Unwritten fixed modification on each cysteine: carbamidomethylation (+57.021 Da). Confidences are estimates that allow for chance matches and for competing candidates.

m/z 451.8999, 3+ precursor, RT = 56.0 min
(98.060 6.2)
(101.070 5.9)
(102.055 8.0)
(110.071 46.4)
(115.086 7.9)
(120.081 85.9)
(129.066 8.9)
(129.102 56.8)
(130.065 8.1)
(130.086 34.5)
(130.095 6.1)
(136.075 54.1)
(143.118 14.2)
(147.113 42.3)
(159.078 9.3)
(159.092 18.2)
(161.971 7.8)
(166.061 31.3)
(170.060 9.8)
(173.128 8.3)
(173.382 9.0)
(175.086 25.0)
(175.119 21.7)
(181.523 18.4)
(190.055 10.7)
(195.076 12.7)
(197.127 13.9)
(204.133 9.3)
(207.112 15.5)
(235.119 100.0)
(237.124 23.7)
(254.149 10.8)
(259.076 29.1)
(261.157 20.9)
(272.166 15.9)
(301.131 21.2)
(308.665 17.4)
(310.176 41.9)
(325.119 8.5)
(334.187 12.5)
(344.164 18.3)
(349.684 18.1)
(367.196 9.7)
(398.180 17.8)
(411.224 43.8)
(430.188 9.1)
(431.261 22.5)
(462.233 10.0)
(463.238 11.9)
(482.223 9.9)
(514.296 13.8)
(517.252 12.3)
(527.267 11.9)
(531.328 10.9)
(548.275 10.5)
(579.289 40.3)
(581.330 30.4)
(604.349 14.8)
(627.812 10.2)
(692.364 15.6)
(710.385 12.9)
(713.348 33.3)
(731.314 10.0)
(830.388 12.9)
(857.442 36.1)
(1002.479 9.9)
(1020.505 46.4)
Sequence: VPHYFEGLTYK
Posterior probability: 99%
Chemical formula: C66H92N14O17
Theoretical neutral mass: 1352.6765 Da
Intensity explained: 55%
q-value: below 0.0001
Organism: Toxoplasma gondii
Neutral mass: 1352.678 Da
Order taken from the database: F5-E6
Ion assignments: y1 (147.113), y2 (310.176), y3 (411.224), y5 (581.330), y7 (857.442), y8 (1020.505), y9^2 (579.289), y10^2 (627.812), b2 (197.127), b3 (334.187), b7 (830.388), y1-H2O (129.102), y1-NH3 (130.086), y6-H2O (692.364), int PH (235.119), int HY (301.131), int PHY (398.180), int PHYFEG (731.314), immonium E (102.055), immonium H (110.071), immonium F (120.081), immonium Y (136.075)

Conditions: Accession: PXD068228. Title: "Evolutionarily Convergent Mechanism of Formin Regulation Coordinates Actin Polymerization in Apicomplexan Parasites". The sample is from Toxoplasma gondii ME49. Conditions of this sample: strain: ME49; extract: in-gel tryptic digest. The peptides come from proteins digested with trypsin. The instrument was Orbitrap Eclipse.